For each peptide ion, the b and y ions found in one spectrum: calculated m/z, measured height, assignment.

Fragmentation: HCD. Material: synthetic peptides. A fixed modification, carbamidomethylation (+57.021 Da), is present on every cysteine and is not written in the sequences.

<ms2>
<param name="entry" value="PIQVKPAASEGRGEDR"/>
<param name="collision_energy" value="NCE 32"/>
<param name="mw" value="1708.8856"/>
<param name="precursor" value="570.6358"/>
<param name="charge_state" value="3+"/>
<mz_array>175.119 211.144 290.146 339.203 345.170 438.271 476.210 524.244 566.366 572.771 636.818 686.352 689.333 710.881 750.382 768.394 806.924 1144.534</mz_array>
<intensity_array>180 180 110 370 120 110 30 30 30 1000 550 630 20 40 820 50 110 10</intensity_array>
<ion>"y1" "b2" "y2" "b3" "y6^2" "b4" "y4" "y10^2" "b5" "y11^2" "y12^2" "y13^2" "y6" "b14^2" "y14^2" "b15^2" "y15^2" "y11"</ion>
</ms2>

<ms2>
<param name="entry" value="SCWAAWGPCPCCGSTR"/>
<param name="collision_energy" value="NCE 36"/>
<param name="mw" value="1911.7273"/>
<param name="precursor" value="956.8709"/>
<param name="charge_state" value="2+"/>
<mz_array>175.119 248.070 276.167 420.220 434.149 505.186 576.224 580.251 762.303 837.334 1094.418 1151.439 1337.518 1408.556 1479.593</mz_array>
<intensity_array>110 440 30 80 200 140 90 40 30 410 530 1000 340 130 30</intensity_array>
<ion>"y1" "b2" "y2" "y4" "b3" "b4" "b5" "y5" "b6" "y7" "y9" "y10" "y11" "y12" "y13"</ion>
</ms2>

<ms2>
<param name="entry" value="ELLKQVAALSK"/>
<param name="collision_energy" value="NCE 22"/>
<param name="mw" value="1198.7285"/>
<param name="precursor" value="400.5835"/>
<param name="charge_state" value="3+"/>
<mz_array>147.113 174.118 209.637 234.145 243.134 245.155 294.689 347.229 356.224 418.266 422.766 427.261 479.308 489.303 535.850 588.372 612.372 711.440 716.430</mz_array>
<intensity_array>60 20 70 280 40 90 20 370 50 1000 280 20 300 840 30 90 50 50 80</intensity_array>
<ion>"y1" "y3^2" "y4^2" "y2" "b2" "y5^2" "y6^2" "y3" "b6^2" "y4" "y8^2" "b8^2" "y9^2" "y5" "y10^2" "y6" "b5" "b6" "y7"</ion>
</ms2>

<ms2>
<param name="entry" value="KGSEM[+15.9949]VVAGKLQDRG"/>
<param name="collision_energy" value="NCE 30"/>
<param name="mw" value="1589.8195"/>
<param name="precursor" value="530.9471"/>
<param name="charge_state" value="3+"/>
<mz_array>186.124 232.140 275.121 294.659 347.167 358.706 374.189 387.217 422.735 472.270 475.226 521.804 549.234 588.310 648.302 703.359 716.405 731.870 747.371 773.426 818.408 844.464 943.532</mz_array>
<intensity_array>369 138 77 108 123 92 77 246 262 185 554 108 277 1000 523 292 92 800 169 554 215 800 185</intensity_array>
<ion>"b2" "y2" "b5^2" "y5^2" "y3" "y6^2" "b7^2" "y7^2" "y8^2" "y9^2" "y4" "y10^2" "b5" "y5" "b6" "y13^2" "y6" "y14^2" "b7" "y7" "b8" "y8" "y9"</ion>
</ms2>

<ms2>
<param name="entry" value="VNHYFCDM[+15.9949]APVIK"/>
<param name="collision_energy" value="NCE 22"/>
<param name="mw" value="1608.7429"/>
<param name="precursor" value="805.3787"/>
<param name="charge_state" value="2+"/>
<mz_array>147.113 214.119 260.197 351.178 456.318 514.241 527.355 577.723 626.250 661.309 674.391 675.784 698.823 732.326 755.844 789.417 821.340 936.367 949.448 1083.402 1096.517 1154.439 1259.580 1350.561 1396.639 1463.645</mz_array>
<intensity_array>80 10 100 290 150 240 30 20 20 90 90 80 1000 90 190 40 50 80 150 20 390 160 320 90 40 80</intensity_array>
<ion>"y1" "b2" "y2" "b3" "y4" "b4" "y5" "b9^2" "b10^2" "b5" "y6" "b11^2" "y11^2" "b12^2" "y12^2" "y7" "b6" "b7" "y8" "b8" "y9" "b9" "y10" "b11" "y11" "b12"</ion>
</ms2>

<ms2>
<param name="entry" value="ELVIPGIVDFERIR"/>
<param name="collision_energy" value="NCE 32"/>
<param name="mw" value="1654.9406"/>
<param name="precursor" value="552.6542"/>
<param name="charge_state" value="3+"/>
<mz_array>175.119 243.134 342.202 360.711 418.225 444.304 467.759 524.301 552.812 601.338 657.880 707.414 720.415 835.442</mz_array>
<intensity_array>20 80 40 30 10 20 20 20 80 1000 130 140 30 10</intensity_array>
<ion>"y1" "b2" "b3" "y5^2" "y6^2" "y3" "y7^2" "y8^2" "y9^2" "y10^2" "y11^2" "y12^2" "y5" "y6"</ion>
</ms2>

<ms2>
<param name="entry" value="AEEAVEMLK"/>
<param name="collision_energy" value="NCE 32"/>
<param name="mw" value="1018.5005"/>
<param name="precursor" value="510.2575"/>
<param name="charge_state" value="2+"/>
<mz_array>147.113 201.087 260.197 310.178 330.130 345.696 391.237 401.167 520.280 619.348 629.278 690.385 819.428 948.471</mz_array>
<intensity_array>120 820 150 20 130 10 220 50 370 290 20 500 1000 60</intensity_array>
<ion>"y1" "b2" "y2" "y5^2" "b3" "y6^2" "y3" "b4" "y4" "y5" "b6" "y6" "y7" "y8"</ion>
</ms2>

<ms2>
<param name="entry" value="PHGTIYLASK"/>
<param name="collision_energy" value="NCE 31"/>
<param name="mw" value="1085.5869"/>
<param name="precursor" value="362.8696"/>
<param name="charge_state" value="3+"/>
<mz_array>147.113 209.637 234.145 235.119 291.168 292.140 305.182 393.188 418.266 506.272 581.329 669.336</mz_array>
<intensity_array>400 40 860 530 30 140 1000 460 710 450 220 150</intensity_array>
<ion>"y1" "y4^2" "y2" "b2" "y5^2" "b3" "y3" "b4" "y4" "b5" "y5" "b6"</ion>
</ms2>

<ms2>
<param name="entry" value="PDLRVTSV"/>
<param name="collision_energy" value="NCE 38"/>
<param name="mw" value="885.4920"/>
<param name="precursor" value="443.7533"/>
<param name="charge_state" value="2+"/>
<mz_array>118.086 205.118 213.087 241.640 291.174 306.166 326.171 341.698 385.214 482.272 561.336 581.341 674.420 682.388 769.420 789.446</mz_array>
<intensity_array>330 270 240 210 50 30 40 50 200 280 120 60 820 70 50 1000</intensity_array>
<ion>"y1" "y2" "b2" "b4^2" "b5^2" "y3" "b3" "b6^2" "b7^2" "b4" "y5" "b5" "y6" "b6" "b7" "y7"</ion>
</ms2>

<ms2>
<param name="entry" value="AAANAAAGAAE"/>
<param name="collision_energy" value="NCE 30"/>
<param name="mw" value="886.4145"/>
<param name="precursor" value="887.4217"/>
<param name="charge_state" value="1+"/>
<mz_array>328.162 399.199 470.236 489.230 541.273 598.294 669.331</mz_array>
<intensity_array>537 1000 841 195 439 524 683</intensity_array>
<ion>"b4" "b5" "b6" "y6" "b7" "b8" "b9"</ion>
</ms2>

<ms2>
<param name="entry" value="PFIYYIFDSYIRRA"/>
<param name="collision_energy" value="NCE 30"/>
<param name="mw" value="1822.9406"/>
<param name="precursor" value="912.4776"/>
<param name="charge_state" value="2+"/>
<mz_array>245.128 246.156 358.213 521.276 652.343 678.405 684.339 733.875 765.437 790.417 797.423 863.951 867.954 880.464 944.492 1027.532 1059.519 1140.616 1303.679 1466.743</mz_array>
<intensity_array>780 70 490 260 50 30 270 90 1000 120 120 60 110 40 50 90 230 60 40 30</intensity_array>
<ion>"b2" "y2" "b3" "b4" "y10^2" "y5" "b5" "y11^2" "y6" "y12^2" "b6" "y13^2" "b13^2" "y7" "b7" "y8" "b8" "y9" "y10" "y11"</ion>
</ms2>

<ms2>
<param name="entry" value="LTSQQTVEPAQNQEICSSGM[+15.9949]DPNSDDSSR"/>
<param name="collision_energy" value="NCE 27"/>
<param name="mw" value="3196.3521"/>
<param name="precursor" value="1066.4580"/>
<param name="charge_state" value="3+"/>
<mz_array>175.119 215.139 262.151 349.183 430.230 439.186 464.210 558.288 579.237 598.728 659.336 666.269 685.760 758.404 765.775 780.312 822.317 877.365 886.839 887.447 992.392 1055.537 1139.427 1155.964 1183.595 1196.448 1220.485 1283.480 1370.512 1530.543 1554.740 1643.627</mz_array>
<intensity_array>91 45 91 216 68 80 205 125 114 45 125 205 57 273 125 114 80 1000 34 432 341 45 125 545 80 284 91 182 261 239 34 68</intensity_array>
<ion>"y1" "b2" "y2" "y3" "b4" "y8^2" "y4" "b5" "y5" "y11^2" "b6" "y6" "y13^2" "b7" "y14^2" "y7" "y15^2" "y8" "y16^2" "b8" "y9" "b10" "y10" "y21^2" "b11" "y11" "y22^2" "y12" "y13" "y14" "b14" "y15"</ion>
</ms2>